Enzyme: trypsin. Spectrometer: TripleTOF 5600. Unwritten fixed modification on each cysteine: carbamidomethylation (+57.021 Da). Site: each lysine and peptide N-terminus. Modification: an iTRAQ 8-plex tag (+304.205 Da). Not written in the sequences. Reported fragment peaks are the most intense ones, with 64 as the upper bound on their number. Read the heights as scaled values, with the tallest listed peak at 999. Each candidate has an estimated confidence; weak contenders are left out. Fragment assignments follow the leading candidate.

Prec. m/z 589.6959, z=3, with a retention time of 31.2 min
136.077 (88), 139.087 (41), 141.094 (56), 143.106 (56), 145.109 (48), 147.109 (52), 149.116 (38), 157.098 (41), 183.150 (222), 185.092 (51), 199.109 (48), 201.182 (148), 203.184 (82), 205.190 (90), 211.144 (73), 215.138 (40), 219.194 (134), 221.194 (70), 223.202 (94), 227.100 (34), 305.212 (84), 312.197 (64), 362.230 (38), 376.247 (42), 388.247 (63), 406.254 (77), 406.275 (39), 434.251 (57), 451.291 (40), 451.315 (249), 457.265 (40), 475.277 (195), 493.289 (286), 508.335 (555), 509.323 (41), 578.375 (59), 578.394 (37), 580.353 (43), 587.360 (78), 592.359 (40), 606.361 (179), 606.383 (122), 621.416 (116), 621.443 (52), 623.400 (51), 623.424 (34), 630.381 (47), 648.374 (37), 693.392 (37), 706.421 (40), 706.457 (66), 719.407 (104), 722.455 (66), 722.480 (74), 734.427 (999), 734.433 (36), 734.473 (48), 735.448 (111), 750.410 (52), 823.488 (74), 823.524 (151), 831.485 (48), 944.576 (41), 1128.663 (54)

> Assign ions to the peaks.
305.212 tag ion, 406.254 b1, 451.315 y1, 475.277 b2-H2O, 493.289 b2, 508.335 y2, 578.375 a3, 606.383 b3, 621.416 y3, 722.480 y4, 734.433 b4, 823.524 y5, 831.485 b5, 944.576 b6, 1128.663 b8-H2O

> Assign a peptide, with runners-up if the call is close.
1. TSLQPITTLGK | confident

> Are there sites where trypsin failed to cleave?
Missed cleavages: none.

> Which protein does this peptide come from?
Protein tyrosine kinase 7 (inactive) (PTK7, A0ABI8AJ83), residues 794 to 804.